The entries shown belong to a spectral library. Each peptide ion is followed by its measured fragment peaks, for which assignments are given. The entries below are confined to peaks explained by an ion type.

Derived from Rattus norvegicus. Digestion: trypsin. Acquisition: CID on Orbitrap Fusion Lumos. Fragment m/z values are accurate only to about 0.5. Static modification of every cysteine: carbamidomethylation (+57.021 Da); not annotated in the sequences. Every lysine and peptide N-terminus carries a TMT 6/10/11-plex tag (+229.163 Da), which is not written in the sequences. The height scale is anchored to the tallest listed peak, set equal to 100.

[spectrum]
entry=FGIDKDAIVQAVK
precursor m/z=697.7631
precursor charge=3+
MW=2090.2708
         m/z           RA        label
======================================
      376.25           29           y1
      475.32           18           y2
      546.39           29           y3
      567.87          100         b6++
      603.59           47         b7++
      657.39            9       y4-NH3
      660.17           84         b8++
      662.34           45           b4
      663.35           12       b4 M+1
      674.43           32           y4
      675.47           16       y4 M+1
      692.08           25 precursor-H2O+++
      709.63           40         b9++
      715.71           66         y9++
      773.59           83  y5 or b10++
      809.23           47        b11++
      858.35           34 y12++ or b12++
      886.59            7           y6
      957.65           38           y7
      958.66           21       y7 M+1
Confidence: 0.99